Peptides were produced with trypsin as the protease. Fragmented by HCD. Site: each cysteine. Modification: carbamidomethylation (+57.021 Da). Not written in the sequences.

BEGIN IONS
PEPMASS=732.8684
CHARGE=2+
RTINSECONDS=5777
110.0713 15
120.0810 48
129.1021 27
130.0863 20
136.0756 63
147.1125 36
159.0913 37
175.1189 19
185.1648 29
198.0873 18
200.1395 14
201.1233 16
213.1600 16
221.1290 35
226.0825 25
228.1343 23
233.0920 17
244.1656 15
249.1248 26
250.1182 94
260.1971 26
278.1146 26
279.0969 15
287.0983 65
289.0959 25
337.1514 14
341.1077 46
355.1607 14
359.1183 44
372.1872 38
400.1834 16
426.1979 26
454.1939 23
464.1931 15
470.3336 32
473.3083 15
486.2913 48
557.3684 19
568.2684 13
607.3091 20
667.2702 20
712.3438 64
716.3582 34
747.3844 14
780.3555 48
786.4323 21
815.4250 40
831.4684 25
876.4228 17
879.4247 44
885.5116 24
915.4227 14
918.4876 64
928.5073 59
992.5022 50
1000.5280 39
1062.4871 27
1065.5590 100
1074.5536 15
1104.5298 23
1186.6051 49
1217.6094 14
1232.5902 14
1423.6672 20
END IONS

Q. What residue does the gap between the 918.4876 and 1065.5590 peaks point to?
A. The gap comes to 147.0714. The residue that fits is phenylalanine (F), residue mass 147.0684.

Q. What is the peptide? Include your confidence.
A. GDNIFSVGSDNVLK [very high]

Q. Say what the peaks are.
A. y1 (147.1125); y2 (260.1971); y4 (473.3083); y9 (918.4876); y10 (1065.5590); b3 (287.0983); b4 (400.1834); y1-H2O (129.1021); y1-NH3 (130.0863); a4 (372.1872); immonium F (120.0810)